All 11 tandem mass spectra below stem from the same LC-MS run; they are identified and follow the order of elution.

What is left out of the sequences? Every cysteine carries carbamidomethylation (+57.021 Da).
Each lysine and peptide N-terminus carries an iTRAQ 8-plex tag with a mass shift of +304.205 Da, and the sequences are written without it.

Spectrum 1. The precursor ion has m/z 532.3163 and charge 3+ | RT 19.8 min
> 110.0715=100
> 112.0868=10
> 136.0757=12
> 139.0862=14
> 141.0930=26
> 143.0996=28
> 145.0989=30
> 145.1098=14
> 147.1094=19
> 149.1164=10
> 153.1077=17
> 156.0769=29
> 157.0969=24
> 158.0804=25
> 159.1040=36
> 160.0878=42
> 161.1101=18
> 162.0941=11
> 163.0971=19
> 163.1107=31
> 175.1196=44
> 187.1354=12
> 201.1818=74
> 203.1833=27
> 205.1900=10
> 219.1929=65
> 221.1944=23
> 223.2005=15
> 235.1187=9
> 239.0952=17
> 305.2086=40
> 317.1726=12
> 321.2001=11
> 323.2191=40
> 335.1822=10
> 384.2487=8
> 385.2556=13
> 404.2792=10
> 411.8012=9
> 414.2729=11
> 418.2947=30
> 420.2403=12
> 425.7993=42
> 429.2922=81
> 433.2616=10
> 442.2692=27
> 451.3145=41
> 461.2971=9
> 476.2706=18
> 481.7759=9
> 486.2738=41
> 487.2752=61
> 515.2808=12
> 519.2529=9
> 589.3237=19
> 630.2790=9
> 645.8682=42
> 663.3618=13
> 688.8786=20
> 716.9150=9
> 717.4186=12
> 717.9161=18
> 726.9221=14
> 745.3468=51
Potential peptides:
1. LKPEEQSR (confidence 90%)
Mass error: -1.8 ppm; Share of listed intensity explained: 13%; Cleavages seen: 4 of 7; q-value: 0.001; Taxon: Penaeus vannamei; Order not shown by the fragments: P3-E4, E5-S7
Ion assignments:
m/z 112.0868: imm R-NH3
m/z 175.1196: y1
m/z 418.2947: b1
m/z 425.7993: b2(2+)
m/z 519.2529: y4
m/z 589.3237: y7(2+)
m/z 630.2790: y5-H2O
m/z 745.3468: y6

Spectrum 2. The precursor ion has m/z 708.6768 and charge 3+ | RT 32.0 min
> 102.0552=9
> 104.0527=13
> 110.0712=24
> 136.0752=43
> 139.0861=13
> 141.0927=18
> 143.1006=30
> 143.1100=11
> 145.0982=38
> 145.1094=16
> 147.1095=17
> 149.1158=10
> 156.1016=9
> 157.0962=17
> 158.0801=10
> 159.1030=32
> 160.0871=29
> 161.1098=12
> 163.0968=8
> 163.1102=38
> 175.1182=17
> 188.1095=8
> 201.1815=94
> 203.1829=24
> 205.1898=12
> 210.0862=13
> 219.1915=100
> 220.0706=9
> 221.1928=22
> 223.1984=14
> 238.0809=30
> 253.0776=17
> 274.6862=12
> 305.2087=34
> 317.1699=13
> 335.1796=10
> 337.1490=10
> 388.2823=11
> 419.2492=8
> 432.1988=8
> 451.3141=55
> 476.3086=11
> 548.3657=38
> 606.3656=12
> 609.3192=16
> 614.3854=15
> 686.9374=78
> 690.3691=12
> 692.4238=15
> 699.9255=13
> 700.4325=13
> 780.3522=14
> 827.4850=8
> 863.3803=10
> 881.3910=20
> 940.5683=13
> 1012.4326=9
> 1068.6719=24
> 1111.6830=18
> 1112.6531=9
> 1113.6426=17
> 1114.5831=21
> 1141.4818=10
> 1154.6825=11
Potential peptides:
1. NMDDTMEQYGSPK (confidence 99%)
Mass error: -1.8 ppm; Share of listed intensity explained: 22%; Cleavages seen: 8 of 12; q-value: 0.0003; Order not shown by the fragments: M2-D4, Q8-Y9, G10-S11
Ion assignments:
m/z 102.0552: imm E
m/z 104.0527: imm M
m/z 136.0752: imm Y
m/z 274.6862: y2(2+)
m/z 305.2087: intact tag
m/z 419.2492: b1
m/z 451.3141: y1
m/z 548.3657: y2
m/z 692.4238: y4
m/z 780.3522: b4
m/z 863.3803: b5-H2O
m/z 881.3910: b5
m/z 1012.4326: b6
m/z 1141.4818: b7

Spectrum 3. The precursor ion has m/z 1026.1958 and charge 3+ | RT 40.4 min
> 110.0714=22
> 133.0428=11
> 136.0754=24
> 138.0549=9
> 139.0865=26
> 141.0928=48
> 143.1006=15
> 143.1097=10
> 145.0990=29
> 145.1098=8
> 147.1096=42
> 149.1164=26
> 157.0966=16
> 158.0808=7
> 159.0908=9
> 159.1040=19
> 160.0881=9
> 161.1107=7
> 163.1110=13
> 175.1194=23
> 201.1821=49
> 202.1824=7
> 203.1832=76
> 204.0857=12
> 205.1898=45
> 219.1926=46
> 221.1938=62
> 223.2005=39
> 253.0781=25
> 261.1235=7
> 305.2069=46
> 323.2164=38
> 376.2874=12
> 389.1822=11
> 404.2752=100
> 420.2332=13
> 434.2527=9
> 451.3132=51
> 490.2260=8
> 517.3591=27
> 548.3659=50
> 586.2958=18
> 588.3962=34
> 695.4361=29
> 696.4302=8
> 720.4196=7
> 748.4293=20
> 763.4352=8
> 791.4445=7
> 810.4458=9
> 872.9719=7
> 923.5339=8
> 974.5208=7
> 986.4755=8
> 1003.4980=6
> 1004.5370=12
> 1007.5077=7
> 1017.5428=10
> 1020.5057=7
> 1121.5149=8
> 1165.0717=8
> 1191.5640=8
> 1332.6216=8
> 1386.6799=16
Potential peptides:
1. VLACPEGGEDNKDCLDFPK (confidence 99%)
Mass error: -3.8 ppm; Share of listed intensity explained: 33%; Cleavages seen: 11 of 18; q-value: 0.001; Taxon: Penaeus vannamei; Order not shown by the fragments: P5-E6, G7-D10, N11-C14
Ion assignments:
m/z 133.0428: imm C(cam)
m/z 305.2069: intact tag
m/z 376.2874: a1
m/z 404.2752: b1
m/z 451.3132: y1
m/z 517.3591: b2
m/z 548.3659: y2
m/z 588.3962: b3
m/z 695.4361: y3
m/z 748.4293: b4
m/z 810.4458: y4
m/z 872.9719: y9(2+)
m/z 923.5339: y5
m/z 974.5208: b6
m/z 986.4755: y11-NH3(2+)
m/z 1020.5057: parent-NH3(3+)
m/z 1165.0717: y15(2+)
m/z 1191.5640: b16(2+)
m/z 1332.6216: b10

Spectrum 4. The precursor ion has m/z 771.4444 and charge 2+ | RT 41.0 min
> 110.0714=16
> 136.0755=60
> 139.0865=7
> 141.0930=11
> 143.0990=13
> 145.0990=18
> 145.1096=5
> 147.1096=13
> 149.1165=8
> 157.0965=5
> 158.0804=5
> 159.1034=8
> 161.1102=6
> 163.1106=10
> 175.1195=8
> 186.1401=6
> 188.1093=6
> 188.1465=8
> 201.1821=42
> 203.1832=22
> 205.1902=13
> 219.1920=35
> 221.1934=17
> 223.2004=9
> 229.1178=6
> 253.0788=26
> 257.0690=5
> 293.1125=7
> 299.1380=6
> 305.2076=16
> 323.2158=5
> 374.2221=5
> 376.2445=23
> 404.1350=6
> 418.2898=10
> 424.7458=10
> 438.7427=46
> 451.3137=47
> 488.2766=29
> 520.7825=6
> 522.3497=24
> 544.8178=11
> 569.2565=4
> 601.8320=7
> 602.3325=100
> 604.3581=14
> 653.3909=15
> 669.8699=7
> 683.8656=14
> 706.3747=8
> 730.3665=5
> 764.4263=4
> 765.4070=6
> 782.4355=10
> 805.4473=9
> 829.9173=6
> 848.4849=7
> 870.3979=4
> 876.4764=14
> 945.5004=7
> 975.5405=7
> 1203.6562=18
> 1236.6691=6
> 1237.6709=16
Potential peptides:
1. ALDMLNEK (confidence 90%)
Mass error: -0.1 ppm; Share of listed intensity explained: 10%; Cleavages seen: 4 of 7; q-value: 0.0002; Taxon: Penaeus vannamei; Order not shown by the fragments: L2-D3, M4-L5, N6-E7
Ion assignments:
m/z 376.2445: b1
m/z 451.3137: y1
m/z 604.3581: b3
m/z 848.4849: b5
m/z 945.5004: b6-NH3

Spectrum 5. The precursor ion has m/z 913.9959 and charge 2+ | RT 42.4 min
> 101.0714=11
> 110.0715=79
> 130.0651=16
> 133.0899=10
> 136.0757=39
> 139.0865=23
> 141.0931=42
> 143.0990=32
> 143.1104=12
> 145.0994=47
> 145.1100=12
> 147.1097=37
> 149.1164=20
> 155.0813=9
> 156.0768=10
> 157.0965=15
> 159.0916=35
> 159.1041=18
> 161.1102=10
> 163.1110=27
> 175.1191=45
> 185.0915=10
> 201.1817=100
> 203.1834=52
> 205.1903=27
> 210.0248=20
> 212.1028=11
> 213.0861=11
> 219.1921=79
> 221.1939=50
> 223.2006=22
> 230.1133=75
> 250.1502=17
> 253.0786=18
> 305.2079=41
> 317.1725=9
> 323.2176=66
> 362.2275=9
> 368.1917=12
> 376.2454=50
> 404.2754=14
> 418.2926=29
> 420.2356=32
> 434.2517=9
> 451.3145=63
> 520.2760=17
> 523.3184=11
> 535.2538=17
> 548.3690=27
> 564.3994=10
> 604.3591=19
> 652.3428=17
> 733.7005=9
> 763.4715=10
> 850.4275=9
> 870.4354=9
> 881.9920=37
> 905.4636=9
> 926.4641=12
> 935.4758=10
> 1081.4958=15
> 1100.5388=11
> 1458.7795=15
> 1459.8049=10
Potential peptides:
1. AFEM(ox)AETYIK (confidence 90%)
Mass error: +1.5 ppm; Share of listed intensity explained: 15%; Cleavages seen: 6 of 9; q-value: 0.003; Taxon: Penaeus vannamei; Order not shown by the fragments: E3-A5, E6-T7
Ion assignments:
m/z 136.0757: imm Y
m/z 376.2454: b1
m/z 451.3145: y1
m/z 523.3184: b2
m/z 564.3994: y2
m/z 870.4354: b5
m/z 881.9920: parent-CH4SO(2+)
m/z 905.4636: parent-NH3(2+)
m/z 935.4758: b6-CH4SO
m/z 1100.5388: b7

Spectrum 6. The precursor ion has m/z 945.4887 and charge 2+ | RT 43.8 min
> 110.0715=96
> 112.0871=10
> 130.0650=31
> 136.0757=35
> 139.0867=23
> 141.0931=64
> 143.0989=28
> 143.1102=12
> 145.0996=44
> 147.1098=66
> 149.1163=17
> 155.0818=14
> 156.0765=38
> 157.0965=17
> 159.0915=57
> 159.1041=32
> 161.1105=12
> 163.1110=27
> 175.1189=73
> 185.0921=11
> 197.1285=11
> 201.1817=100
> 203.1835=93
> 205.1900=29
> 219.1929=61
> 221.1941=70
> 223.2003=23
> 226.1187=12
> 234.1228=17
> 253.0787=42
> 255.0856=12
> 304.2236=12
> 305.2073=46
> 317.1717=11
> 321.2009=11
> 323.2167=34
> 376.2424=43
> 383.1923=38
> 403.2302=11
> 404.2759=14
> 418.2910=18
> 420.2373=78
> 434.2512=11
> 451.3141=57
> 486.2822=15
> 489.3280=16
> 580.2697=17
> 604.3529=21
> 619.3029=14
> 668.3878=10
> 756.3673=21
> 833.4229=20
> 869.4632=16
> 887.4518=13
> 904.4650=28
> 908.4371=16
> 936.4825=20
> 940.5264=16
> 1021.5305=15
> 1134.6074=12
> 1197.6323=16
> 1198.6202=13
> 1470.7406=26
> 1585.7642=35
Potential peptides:
1. DCITNLLHSEVER (confidence 99%)
Mass error: +0.5 ppm; Share of listed intensity explained: 23%; Cleavages seen: 9 of 12; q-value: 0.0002; Order not shown by the fragments: T4-N5, S9-E10, V11-E12
Ion assignments:
m/z 110.0715: imm H
m/z 112.0871: imm R-NH3
m/z 175.1189: y1
m/z 403.2302: y3
m/z 420.2373: b1
m/z 580.2697: b2
m/z 619.3029: y5
m/z 756.3673: y6
m/z 869.4632: y7
m/z 908.4371: b5
m/z 936.4825: parent-H2O(2+)
m/z 1021.5305: b6
m/z 1134.6074: b7
m/z 1197.6323: y10
m/z 1470.7406: y12

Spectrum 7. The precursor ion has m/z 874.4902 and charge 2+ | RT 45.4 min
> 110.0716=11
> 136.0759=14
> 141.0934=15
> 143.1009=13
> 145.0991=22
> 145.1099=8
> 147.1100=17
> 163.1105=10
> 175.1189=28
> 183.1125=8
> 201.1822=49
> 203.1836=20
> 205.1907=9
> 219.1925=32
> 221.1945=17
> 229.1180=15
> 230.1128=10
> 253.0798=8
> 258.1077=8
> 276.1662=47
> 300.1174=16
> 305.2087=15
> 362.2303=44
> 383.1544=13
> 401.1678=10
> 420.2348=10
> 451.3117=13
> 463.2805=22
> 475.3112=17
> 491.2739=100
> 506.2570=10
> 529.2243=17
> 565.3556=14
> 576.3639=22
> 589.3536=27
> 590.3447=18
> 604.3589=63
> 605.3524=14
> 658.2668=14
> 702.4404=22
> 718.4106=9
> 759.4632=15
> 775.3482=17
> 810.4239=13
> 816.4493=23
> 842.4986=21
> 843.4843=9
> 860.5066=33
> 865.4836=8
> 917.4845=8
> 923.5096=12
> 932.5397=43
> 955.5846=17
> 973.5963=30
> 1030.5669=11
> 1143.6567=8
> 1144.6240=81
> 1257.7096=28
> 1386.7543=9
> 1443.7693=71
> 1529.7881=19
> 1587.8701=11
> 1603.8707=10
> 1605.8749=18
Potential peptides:
1. GELPDTLLVTETR (confidence 99%)
Mass error: -0.7 ppm; Share of listed intensity explained: 41%; Cleavages seen: 10 of 12; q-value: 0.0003; Taxon: Penaeus vannamei; Order not shown by the fragments: P4-D5, T10-E11
Ion assignments:
m/z 175.1189: y1
m/z 276.1662: y2
m/z 362.2303: b1
m/z 463.2805: a2
m/z 491.2739: b2
m/z 506.2570: y4
m/z 576.3639: a3
m/z 604.3589: b3
m/z 718.4106: y6
m/z 816.4493: b5
m/z 865.4836: parent-H2O(2+)
m/z 917.4845: b6
m/z 932.5397: y8
m/z 1030.5669: b7
m/z 1143.6567: b8
m/z 1144.6240: y10
m/z 1257.7096: y11
m/z 1386.7543: y12

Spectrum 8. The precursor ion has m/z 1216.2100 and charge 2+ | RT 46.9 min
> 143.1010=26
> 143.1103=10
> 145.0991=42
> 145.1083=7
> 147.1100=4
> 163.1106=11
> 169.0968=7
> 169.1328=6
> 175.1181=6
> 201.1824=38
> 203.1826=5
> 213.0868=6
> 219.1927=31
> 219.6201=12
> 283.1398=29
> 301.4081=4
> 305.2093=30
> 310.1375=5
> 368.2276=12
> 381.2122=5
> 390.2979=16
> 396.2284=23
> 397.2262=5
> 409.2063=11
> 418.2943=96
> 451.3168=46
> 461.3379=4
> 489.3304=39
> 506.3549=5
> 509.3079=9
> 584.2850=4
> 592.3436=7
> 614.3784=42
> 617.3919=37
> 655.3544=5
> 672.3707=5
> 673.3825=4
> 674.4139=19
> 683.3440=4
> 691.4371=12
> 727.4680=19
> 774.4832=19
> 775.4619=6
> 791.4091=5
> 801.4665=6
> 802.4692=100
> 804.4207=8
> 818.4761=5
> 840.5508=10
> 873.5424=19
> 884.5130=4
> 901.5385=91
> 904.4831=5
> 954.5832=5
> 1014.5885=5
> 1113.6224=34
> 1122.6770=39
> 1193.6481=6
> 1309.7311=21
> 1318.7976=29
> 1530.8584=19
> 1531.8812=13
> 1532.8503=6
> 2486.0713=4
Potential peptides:
1. IAQGQVPDPVPANIIYK (confidence 99%)
Mass error: -1.7 ppm; Share of listed intensity explained: 69%; Cleavages seen: 13 of 16; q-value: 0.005; Taxon: Penaeus vannamei; Order not shown by the fragments: P7-D8, P9-V10, P11-A12
Ion assignments:
m/z 169.0968: int(PA)
m/z 213.0868: int(PD)
m/z 283.1398: int(PAN)
m/z 305.2093: intact tag
m/z 310.1375: int(PDP)
m/z 390.2979: a1
m/z 409.2063: int(VPDP)
m/z 418.2943: b1
m/z 451.3168: y1
m/z 461.3379: a2
m/z 489.3304: b2
m/z 509.3079: int(PANII)
m/z 592.3436: int(PVPANI)
m/z 614.3784: y2
m/z 617.3919: b3
m/z 672.3707: int(PANIIY)
m/z 674.4139: b4
m/z 727.4680: y3
m/z 802.4692: b5
m/z 840.5508: y4
m/z 873.5424: a6
m/z 884.5130: b6-NH3
m/z 901.5385: b6
m/z 954.5832: y5
m/z 1113.6224: b8
m/z 1122.6770: y7
m/z 1193.6481: b9-NH3
m/z 1309.7311: b10
m/z 1318.7976: y9
m/z 1530.8584: y11

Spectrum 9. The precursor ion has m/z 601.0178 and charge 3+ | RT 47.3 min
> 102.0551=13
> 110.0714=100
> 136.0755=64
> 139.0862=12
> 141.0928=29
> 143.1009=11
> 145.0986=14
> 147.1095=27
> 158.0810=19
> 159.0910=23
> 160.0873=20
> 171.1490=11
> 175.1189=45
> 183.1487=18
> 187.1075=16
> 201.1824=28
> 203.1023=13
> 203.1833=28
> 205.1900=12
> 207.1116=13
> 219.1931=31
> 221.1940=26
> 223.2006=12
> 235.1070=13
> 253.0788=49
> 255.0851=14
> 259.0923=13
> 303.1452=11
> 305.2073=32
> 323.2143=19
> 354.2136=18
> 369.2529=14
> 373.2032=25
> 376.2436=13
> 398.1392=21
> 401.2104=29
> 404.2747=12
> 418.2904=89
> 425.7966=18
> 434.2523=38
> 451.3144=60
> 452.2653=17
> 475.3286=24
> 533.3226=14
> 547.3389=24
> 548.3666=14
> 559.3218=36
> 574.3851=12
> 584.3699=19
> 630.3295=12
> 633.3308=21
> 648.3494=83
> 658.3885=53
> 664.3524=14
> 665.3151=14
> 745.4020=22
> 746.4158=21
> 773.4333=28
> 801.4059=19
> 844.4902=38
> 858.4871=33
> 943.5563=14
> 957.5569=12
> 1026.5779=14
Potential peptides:
1. EVDPLVSVVSTPVR (confidence 99%)
Mass error: +0.9 ppm; Share of listed intensity explained: 26%; Cleavages seen: 9 of 13; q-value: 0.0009; Order not shown by the fragments: S7-V8, S10-V13
Ion assignments:
m/z 102.0551: imm E
m/z 175.1189: y1
m/z 354.2136: y3-NH3
m/z 434.2523: b1
m/z 533.3226: b2
m/z 559.3218: y5
m/z 648.3494: b3
m/z 658.3885: y6
m/z 745.4020: b4
m/z 844.4902: y8
m/z 858.4871: b5
m/z 943.5563: y9
m/z 957.5569: b6
m/z 1026.5779: b7-H2O

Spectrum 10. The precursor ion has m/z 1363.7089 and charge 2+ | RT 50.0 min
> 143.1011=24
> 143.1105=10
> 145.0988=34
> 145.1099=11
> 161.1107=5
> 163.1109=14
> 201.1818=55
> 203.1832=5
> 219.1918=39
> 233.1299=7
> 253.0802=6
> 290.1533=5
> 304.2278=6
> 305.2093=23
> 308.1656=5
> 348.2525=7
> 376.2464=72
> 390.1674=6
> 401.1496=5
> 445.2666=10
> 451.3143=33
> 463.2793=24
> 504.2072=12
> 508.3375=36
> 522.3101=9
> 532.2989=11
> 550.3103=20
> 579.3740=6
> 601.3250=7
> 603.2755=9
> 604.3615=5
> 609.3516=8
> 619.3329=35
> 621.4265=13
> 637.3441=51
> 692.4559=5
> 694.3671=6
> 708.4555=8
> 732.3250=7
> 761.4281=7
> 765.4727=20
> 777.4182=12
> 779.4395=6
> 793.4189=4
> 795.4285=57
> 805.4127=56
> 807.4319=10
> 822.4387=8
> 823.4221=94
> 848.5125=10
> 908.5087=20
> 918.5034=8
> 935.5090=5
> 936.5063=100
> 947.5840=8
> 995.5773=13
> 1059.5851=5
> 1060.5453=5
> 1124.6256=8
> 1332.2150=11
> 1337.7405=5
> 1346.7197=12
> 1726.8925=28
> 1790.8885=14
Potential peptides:
1. ASSSWIPYENVEFM(ox)GSLGK (confidence 99%)
Mass error: +5.5 ppm; Share of listed intensity explained: 70%; Cleavages seen: 12 of 18; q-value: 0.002; Taxon: Penaeus vannamei; Order not shown by the fragments: P7-E12, F13-M14
Ion assignments:
m/z 305.2093: intact tag
m/z 348.2525: a1
m/z 376.2464: b1
m/z 390.1674: int(PYE)
m/z 445.2666: b2-H2O
m/z 451.3143: y1
m/z 463.2793: b2
m/z 504.2072: int(PYEN)
m/z 508.3375: y2
m/z 522.3101: a3
m/z 532.2989: b3-H2O
m/z 550.3103: b3
m/z 603.2755: int(PYENV)
m/z 609.3516: a4
m/z 619.3329: b4-H2O
m/z 621.4265: y3
m/z 637.3441: b4
m/z 708.4555: y4
m/z 765.4727: y5
m/z 795.4285: a5
m/z 805.4127: b5-H2O
m/z 823.4221: b5
m/z 848.5125: y6-CH4SO
m/z 908.5087: a6
m/z 918.5034: b6-H2O
m/z 936.5063: b6
m/z 995.5773: y7-CH4SO
m/z 1059.5851: y7
m/z 1124.6256: y8-CH4SO
m/z 1337.7405: y10-CH4SO
m/z 1726.8925: y13-CH4SO
m/z 1790.8885: y13

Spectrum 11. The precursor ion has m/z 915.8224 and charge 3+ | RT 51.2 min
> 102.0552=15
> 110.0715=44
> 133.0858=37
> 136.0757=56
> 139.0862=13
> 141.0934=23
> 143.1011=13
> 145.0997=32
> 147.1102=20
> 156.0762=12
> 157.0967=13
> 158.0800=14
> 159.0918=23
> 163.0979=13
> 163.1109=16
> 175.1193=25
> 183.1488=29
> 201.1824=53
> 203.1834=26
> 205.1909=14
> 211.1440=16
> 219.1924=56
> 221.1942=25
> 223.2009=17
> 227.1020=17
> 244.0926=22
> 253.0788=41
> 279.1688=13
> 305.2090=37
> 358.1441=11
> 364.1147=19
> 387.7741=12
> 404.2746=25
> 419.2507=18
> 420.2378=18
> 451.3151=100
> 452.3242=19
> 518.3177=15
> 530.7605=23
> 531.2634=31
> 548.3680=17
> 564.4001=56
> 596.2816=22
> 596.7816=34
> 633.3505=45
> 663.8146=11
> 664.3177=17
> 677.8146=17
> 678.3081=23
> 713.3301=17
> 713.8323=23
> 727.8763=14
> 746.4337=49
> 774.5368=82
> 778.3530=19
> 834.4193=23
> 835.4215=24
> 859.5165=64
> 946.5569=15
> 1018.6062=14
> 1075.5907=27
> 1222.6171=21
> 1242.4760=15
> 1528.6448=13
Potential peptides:
1. NVDLLSEM(ox)VQDYDEPILK (confidence 99%)
Mass error: +1.8 ppm; Share of listed intensity explained: 38%; Cleavages seen: 12 of 17; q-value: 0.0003; Taxon: Penaeus vannamei; Order not shown by the fragments: V9-Y12, D13-E14, P15-I16
Ion assignments:
m/z 102.0552: imm E
m/z 136.0757: imm Y
m/z 305.2090: intact tag
m/z 364.1147: int(SEM(ox))
m/z 387.7741: y4(2+)
m/z 419.2507: b1
m/z 451.3151: y1
m/z 518.3177: b2
m/z 564.4001: y2
m/z 633.3505: b3
m/z 746.4337: b4
m/z 774.5368: y4
m/z 859.5165: b5
m/z 946.5569: b6
m/z 1018.6062: y6
m/z 1075.5907: b7
m/z 1222.6171: b8

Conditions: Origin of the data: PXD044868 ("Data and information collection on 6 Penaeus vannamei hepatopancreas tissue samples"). Organism(s): Penaeus vannamei. The sample was digested using trypsin. The mass spectrometer was Q Exactive HF.